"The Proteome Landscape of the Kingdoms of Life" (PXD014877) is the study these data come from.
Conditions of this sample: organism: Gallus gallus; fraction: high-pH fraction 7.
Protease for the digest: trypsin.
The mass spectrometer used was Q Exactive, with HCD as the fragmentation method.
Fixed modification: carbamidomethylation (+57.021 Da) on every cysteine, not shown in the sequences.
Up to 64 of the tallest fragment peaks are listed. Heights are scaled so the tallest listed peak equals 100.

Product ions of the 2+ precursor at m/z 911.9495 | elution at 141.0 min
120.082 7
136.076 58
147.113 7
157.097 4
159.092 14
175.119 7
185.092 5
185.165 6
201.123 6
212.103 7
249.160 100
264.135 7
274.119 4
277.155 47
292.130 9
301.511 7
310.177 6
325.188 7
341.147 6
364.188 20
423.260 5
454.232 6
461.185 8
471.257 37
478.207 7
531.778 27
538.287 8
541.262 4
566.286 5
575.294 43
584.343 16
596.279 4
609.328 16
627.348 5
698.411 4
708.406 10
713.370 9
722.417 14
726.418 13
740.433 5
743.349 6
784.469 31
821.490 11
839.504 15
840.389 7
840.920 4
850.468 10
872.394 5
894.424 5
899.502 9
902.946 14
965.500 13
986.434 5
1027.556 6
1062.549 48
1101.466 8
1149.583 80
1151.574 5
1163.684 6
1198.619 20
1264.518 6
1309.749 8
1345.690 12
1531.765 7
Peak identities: 136.076 is Imm-Y, 784.469 is y7, 1198.619 is y11, 902.946 is p-H2O^2+, 159.092 is Imm-W, 1345.690 is y12, 292.130 is b2, 899.502 is y8, 461.185 is b3-NH3, 1531.765 is y13, 264.135 is a2, 478.207 is b3, 175.119 is y1, 120.082 is Imm-F, 341.147 is internal-QDP, 1027.556 is y9, 274.119 is b2-H2O
Shortlist: {"QYWFGNQDPVNTVVR": 0.99}
Monoisotopic mass: 1821.8798 Da | Share of listed intensity explained: 25%